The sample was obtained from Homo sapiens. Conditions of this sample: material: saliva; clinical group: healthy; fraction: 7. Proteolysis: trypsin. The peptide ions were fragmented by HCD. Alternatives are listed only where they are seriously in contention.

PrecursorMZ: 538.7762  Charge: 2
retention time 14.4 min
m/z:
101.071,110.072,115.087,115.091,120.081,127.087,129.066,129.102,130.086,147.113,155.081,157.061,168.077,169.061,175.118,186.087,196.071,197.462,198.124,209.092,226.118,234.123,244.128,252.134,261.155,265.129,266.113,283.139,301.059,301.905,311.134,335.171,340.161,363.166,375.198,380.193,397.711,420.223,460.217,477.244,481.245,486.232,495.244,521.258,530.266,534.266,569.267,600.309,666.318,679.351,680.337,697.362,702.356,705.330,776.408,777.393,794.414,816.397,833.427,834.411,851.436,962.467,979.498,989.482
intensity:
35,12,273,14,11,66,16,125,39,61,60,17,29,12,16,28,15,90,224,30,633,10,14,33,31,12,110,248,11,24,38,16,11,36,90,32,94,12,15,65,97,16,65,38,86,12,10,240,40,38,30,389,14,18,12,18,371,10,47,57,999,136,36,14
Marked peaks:
147.113  y1 +K
261.155  y2 +N
375.198  y4 +GG
252.134  y5^2 +Q
600.309  y6 +P
697.362  y7 +P
794.414  y8 +P
397.711  y8^2
851.436  y9 +G
979.498  y10 +Q
226.118  b2 +PQ
283.139  b3 +G
380.193  b4 +P
477.244  b5 +P
702.356  b7 +PQ
816.397  b9 +GG
129.102  y1-H2O
130.086  y1-NH3
244.128  y2-NH3
486.232  y5-NH3
680.337  y7-NH3
777.393  y8-NH3
834.411  y9-NH3
962.467  y10-NH3
209.092  b2-NH3
265.129  b3-H2O
266.113  b3-NH3
363.166  b4-NH3
460.217  b5-NH3
198.124  a2
530.266  parent-NH3^2
127.087  int. GP-CO
155.081  int. GP
186.087  int. QG
340.161  int. PQGG
420.223  int. PPPQ
534.266  int. PPPQGG
101.071  immonium Q
Best candidate: PQGPPPQGGNK
Certainty: confident
Modified residues: none
Calculated monoisotopic mass: 1075.5411 Da
Precursor mass error: -3.0 ppm
Bonds covered: 9 of 10
Measured neutral mass: 1075.538 Da
Order taken from the database: none